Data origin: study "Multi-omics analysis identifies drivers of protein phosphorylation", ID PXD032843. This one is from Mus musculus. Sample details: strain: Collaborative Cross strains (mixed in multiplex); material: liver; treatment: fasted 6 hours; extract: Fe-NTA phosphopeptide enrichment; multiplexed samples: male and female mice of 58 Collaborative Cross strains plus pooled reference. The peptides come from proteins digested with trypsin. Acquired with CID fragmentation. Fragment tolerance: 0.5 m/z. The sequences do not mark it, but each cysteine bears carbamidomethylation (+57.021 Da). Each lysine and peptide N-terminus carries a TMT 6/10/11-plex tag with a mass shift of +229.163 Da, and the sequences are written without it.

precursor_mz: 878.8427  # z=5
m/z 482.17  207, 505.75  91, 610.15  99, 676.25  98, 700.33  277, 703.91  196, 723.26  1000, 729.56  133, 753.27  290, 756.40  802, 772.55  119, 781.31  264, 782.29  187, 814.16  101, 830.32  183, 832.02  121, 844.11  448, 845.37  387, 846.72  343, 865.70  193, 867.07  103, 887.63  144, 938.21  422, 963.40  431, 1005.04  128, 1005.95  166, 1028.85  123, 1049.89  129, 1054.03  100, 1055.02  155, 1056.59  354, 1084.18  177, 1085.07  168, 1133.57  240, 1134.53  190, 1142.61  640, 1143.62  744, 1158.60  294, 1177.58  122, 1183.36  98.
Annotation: 482.17 [y4]; 610.15 [y5 +Q]; 844.11 [y7 +SF]; 781.31 [y14^2+]; 1054.03 [y19^2+]; 753.27 [b4]; 505.75 [b6^2+ +QE]; 1142.61 [b20^2+]; 703.91 [b10^2+ or y13-98^2+]; 1005.04 [y19-98^2+ or b17-18^2+]; 1133.57 [b20-18^2+ or y22-98^2+]
Putative peptide: EHQEQEPELGGAHAANVASVPIATYGPVS[+79.9663]PTVSFQPLPR
Match confidence: 75%
Next best: EHQEQEPELGGAHAANVASVPIATYGPVSPTVS[+79.9663]FQPLPR, probability 5%; EHQEQEPELGGAHAANVASVPIATYGPVSPT[+79.9663]VSFQPLPR, probability 5%
The doubt is over which residue is modified.
From protein: Mitochondrial antiviral-signaling protein (Mavs, Q8VCF0); Position in protein: 192-230; Species: Mus musculus